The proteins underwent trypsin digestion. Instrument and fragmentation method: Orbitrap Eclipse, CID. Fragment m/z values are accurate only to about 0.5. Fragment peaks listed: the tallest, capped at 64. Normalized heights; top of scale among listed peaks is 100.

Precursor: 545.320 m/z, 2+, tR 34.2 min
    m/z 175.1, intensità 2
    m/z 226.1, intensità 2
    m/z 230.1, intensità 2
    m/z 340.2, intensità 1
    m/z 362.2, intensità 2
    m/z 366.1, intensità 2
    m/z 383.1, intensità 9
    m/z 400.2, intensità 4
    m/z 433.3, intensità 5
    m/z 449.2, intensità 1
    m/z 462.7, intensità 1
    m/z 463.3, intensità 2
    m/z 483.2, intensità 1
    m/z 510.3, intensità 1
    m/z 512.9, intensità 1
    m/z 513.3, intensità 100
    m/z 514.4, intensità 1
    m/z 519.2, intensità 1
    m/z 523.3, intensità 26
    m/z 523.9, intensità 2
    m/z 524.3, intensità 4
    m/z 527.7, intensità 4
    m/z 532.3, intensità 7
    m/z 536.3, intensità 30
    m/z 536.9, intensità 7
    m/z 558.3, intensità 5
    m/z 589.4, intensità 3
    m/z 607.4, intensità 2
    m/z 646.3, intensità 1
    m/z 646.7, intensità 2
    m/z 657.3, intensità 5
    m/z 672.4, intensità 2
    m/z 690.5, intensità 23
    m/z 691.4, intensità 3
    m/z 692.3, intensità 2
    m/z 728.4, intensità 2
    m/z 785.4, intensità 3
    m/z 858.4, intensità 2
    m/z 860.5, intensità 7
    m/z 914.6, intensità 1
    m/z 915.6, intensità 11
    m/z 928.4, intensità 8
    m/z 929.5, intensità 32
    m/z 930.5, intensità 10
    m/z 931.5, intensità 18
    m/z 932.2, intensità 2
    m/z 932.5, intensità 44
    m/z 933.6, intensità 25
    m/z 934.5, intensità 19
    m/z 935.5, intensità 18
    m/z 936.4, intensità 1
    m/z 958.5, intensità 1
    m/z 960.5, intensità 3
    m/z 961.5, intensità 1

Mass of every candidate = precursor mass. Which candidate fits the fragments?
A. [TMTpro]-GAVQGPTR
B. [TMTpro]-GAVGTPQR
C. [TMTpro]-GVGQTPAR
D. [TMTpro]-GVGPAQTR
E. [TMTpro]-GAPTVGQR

Choose B, [TMTpro]-GAVGTPQR. Matched b and y ions stand at 8 for A, 11 for B, 5 for C, 4 for D and 7 for E.

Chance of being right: 99%
Labelled peaks: y(1) 175.1, y(3)-NH3 383.1, y(3) 400.2, b(2) 433.3, b(3) 532.3, precursor-H2O++ 536.3, y(5) 558.3, b(4) 589.4, y(6) 657.3, b(5) 690.5, b(5) M+1 691.4, y(7) 728.4, b(7) 915.6